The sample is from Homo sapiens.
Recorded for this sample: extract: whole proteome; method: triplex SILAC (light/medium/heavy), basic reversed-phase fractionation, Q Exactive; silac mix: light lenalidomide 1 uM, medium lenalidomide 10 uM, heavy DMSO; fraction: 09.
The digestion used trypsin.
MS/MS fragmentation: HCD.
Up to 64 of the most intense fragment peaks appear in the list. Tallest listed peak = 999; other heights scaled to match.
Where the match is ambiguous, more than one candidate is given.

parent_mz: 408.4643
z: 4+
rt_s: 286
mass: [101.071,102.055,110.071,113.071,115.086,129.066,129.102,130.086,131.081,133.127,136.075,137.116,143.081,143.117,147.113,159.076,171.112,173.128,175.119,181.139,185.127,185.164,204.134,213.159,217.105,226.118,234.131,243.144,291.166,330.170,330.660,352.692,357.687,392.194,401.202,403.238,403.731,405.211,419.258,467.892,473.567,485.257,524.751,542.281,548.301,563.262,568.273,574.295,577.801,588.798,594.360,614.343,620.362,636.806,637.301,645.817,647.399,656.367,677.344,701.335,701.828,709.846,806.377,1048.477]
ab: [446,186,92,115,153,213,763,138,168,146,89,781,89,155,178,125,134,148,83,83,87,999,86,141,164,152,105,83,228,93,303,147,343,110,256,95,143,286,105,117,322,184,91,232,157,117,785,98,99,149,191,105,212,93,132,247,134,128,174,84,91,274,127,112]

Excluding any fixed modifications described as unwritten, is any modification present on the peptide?
No, none.

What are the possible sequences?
{"VIGANKNQEEEKSGK": 0.99}

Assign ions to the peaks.
y1 147.11, y2 204.13, y3 291.17, y4 419.26, y5 548.30, y6 677.34, y7 806.38, y9 1048.48, y9^2 524.75, y10^2 588.80, y11^2 645.82, y13^2 709.85, y13^3 473.57, b2 213.16, b10^2 542.28, y1-18 129.10, y1-17 130.09, y6-18^2 330.17, y6-17^2 330.66, y11-18^2 636.81, y11-17^2 637.30, y13-17^2 701.34, a2 185.16, immonium Q 101.07, immonium E 102.06